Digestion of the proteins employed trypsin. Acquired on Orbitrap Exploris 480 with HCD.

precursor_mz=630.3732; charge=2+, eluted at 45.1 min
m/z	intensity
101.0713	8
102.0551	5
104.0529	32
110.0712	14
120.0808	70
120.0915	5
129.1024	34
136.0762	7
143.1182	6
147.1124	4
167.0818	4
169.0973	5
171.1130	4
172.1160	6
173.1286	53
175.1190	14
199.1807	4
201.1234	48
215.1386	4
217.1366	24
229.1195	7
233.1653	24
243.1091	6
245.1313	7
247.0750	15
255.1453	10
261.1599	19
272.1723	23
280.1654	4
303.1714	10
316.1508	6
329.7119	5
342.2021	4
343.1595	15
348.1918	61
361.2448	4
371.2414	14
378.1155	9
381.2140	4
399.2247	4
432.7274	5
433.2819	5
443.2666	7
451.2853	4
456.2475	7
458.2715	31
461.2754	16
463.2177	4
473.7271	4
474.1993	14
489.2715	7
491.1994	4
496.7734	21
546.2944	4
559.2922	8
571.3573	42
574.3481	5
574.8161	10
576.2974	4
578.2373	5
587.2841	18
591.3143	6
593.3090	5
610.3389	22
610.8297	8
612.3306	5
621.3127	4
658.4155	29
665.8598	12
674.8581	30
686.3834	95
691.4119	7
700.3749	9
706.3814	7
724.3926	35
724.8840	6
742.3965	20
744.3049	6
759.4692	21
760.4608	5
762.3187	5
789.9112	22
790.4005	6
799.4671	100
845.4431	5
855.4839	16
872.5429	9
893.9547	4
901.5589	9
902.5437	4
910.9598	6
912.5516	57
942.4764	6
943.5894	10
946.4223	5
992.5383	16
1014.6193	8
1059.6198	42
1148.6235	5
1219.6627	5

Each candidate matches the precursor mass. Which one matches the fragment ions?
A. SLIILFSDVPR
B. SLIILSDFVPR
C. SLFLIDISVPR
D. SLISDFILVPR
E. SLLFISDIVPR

C

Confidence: near certain
Assignments:
m/z 120.08: immonium F
m/z 173.13: a2
m/z 175.12: y1
m/z 201.12: b2
m/z 229.12: int ID
m/z 233.17: int LF-CO
m/z 255.15: y2-NH3
m/z 261.16: int LF
m/z 272.17: y2
m/z 316.15: int DIS
m/z 342.20: int LID
m/z 348.19: b3
m/z 371.24: y3
m/z 433.28: a4
m/z 443.27: b4-H2O
m/z 458.27: y4
m/z 461.28: b4
m/z 489.27: int FLID
m/z 571.36: y5
m/z 686.38: y6
m/z 799.47: y7
m/z 912.55: y8
m/z 1059.62: y9
Probable co-eluting peptide: MDMISPSIAALTPSLTLK [z=3] - y1 147.11, b2 247.08, y3 361.24, b3 378.12, b4 491.20, y6 658.42, b7 762.32, y8 872.54, y10 1014.62